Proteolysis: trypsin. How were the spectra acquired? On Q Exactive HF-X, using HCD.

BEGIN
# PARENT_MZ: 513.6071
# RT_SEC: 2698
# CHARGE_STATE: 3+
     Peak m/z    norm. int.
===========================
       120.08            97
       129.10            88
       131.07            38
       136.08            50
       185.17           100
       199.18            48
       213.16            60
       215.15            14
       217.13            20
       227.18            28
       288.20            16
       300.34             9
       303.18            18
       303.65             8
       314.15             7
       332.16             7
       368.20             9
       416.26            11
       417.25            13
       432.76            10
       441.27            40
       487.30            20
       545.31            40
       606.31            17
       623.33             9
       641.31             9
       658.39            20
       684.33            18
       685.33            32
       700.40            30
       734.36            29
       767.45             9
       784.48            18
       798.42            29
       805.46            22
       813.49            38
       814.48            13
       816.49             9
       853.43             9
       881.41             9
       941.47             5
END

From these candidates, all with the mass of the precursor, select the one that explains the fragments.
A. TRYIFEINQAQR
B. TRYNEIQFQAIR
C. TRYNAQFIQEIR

It is C, TRYNAQFIQEIR.

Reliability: secure, 99%
Peak assignments:
mz,ion
288.20,y(2)
417.25,y(3)
545.31,y(4)
658.39,y(5)
805.46,y(6)
606.31,b(5)
303.65,b(5)^2
734.36,b(6)
881.41,b(7)
853.43,a(7)
120.08,immonium F
136.08,immonium Y